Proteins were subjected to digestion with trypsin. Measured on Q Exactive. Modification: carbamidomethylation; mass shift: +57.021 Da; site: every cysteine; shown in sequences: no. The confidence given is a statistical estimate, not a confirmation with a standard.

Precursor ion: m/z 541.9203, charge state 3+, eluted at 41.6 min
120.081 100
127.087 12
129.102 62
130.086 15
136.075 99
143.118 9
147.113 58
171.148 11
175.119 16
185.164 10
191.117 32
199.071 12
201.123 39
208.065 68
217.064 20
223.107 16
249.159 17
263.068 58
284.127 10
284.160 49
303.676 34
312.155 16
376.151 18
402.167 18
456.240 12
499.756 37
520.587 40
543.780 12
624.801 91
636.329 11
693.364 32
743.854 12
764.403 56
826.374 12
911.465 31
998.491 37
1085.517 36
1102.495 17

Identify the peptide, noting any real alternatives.
M(ox)DIYSSFANRFEK, 0.99

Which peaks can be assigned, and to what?
Imm-F	120.08
y1-H2O	129.10
y1-NH3	130.09
Imm-Y	136.08
y1	147.11
b2-CH4SO	199.07
b2	263.07
b3-CH4SO	312.16
b3	376.15
y7++	456.24
y8++	499.76
precursor-CH4SO+++	520.59
y10++	624.80
y5	693.36
y6	764.40
y7	911.47
y8	998.49
y9	1085.52

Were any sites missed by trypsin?
The missed-cleavage count is 1, with no cut after R10.

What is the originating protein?
Serine/threonine protein kinase (VL15_05485, A0A0J5XAZ1, Burkholderia cepacia), residues 1 to 13; the same sequence is also encoded elsewhere (other genes: 6).

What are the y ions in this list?
y1, y5, y6, y7, y8, y9 and y10.

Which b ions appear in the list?
b2 and b3.